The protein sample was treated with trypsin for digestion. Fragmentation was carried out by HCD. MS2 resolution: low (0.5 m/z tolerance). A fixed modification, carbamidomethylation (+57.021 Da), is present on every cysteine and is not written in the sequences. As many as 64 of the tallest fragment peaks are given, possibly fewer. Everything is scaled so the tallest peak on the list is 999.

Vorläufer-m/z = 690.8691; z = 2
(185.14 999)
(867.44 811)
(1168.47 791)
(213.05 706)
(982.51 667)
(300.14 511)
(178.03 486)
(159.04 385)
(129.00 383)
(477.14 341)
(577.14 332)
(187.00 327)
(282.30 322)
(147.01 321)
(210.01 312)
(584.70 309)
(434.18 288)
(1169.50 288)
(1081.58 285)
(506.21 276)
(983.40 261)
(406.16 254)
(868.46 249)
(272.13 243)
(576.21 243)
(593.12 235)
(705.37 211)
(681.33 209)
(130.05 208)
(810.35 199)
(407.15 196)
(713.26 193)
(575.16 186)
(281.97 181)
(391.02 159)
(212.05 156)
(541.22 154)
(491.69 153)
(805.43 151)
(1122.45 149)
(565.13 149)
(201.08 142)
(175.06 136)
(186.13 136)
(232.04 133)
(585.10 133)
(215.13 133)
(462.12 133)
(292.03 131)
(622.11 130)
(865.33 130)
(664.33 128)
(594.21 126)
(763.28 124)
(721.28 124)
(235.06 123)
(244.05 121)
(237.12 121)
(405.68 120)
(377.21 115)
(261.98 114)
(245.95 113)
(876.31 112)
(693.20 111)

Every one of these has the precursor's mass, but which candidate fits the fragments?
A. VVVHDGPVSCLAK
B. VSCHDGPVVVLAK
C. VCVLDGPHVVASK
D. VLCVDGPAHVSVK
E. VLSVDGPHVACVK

E, which is VLSVDGPHVACVK. How many b and y ions match? 2 for A, 3 for B, 1 for C, 5 for D and 19 for E.

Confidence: 99%
Identified fragments: y1 at 147.01, y3 at 406.16, y4 at 477.14, y5 at 576.21, y6 at 713.26, y7 at 810.35, y7^2 at 405.68, y8 at 867.44, y8^2 at 434.18, y9 at 982.51, y9^2 at 491.69, y10 at 1081.58, y10^2 at 541.22, y11 at 1168.47, y11^2 at 584.70, b2 at 213.05, b3 at 300.14, b8 at 805.43, y1-H2O at 129.00, a2 at 185.14, a3 at 272.13, y8 13C at 868.46, y9 13C at 983.40, y11 13C at 1169.50